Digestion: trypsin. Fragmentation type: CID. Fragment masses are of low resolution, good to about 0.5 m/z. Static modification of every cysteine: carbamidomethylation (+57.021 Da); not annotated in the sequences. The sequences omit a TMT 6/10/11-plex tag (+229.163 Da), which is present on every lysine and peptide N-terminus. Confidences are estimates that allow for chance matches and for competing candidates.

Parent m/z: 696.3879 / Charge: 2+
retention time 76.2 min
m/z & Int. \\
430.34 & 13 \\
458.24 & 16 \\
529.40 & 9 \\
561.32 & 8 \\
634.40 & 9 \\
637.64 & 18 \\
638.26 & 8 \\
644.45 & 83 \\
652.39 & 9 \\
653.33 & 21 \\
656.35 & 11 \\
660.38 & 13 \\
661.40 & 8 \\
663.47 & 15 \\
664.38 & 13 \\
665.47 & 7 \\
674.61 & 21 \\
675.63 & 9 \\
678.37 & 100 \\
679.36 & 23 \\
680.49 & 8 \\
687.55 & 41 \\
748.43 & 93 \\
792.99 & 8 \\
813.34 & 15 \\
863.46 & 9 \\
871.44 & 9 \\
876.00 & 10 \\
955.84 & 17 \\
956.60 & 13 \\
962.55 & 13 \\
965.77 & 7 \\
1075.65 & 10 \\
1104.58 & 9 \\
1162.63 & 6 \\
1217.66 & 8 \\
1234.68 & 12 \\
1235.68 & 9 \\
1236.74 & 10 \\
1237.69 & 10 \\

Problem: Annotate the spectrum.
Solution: y7 (748.43); y8 (863.46); y9 (962.55); y10 (1075.65); b2 (430.34); b3 (529.40); b4 (644.45); b9 (1104.58); b10 (1217.66); b7-H2O (871.44); p-H2O²⁺ (687.55)

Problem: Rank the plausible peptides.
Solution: SIVDSGTTNLR
Estimated confidence: confident, 99%
Other candidates: nothing close

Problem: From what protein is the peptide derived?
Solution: Beta-secretase 1 (Bace1, P56818), residues 286 to 296.

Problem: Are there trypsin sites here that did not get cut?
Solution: Count: 0.